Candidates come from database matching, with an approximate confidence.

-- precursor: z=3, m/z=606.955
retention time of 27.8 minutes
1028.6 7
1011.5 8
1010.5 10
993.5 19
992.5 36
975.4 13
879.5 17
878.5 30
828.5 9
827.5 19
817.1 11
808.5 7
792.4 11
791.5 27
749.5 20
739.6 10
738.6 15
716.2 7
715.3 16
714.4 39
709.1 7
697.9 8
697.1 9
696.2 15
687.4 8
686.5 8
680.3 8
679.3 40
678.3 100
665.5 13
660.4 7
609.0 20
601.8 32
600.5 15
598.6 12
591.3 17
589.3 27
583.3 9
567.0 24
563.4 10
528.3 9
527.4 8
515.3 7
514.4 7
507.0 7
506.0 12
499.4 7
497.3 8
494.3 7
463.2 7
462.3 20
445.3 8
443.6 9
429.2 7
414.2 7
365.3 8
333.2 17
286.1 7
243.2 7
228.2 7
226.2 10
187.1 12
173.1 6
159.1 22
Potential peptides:
1) DANKPGMINSISEEGEK, probability 99%
Molecular formula: C74H123N21O30S | Theoretical neutral mass: 1817.8465 Da | Backbone bonds with an ion: 11 of 16 | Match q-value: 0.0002 | Neutral mass: 1817.843 Da | Order not fixed by the main ion series: D1-A2, N3-K4, P5-G6, G15-K17
Peak labels: y6 (678.3); b7 (714.4); y9 (992.5); y8 (878.5); y7 (791.5); a2 (159.1); y4 (462.3); b8 (827.5); y9 13C (993.5); y3 (333.2); y5 (591.3); y8 13C (879.5); b7 13C (715.3); y13^2+ (696.2); b2 (187.1); b10-H2O^2+ (506.0); y15^2+ (817.1); y7 13C (792.4); b10-H2O (1010.5); b6 (583.3); b8 13C (828.5); b10-H2O 13C (1011.5); a7 (686.5); y4-NH3 (445.3); y6-H2O (660.4); b8^2+ (414.2); b10 (1028.6); y4 13C (463.2); b4 (429.2)

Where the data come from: Recorded for this sample: organism: enrichment culture (Acetobacterium wieringae and Comamonas sp.); material: cells; medium: H2/bicarbonate minimal medium; treatment: no isoprene; time: 10 days. The proteins had been digested by trypsin. Spectra were acquired by HCD fragmentation; the instrument was Orbitrap Fusion Lumos. The fragment scans are low resolution (about ±0.5 m/z).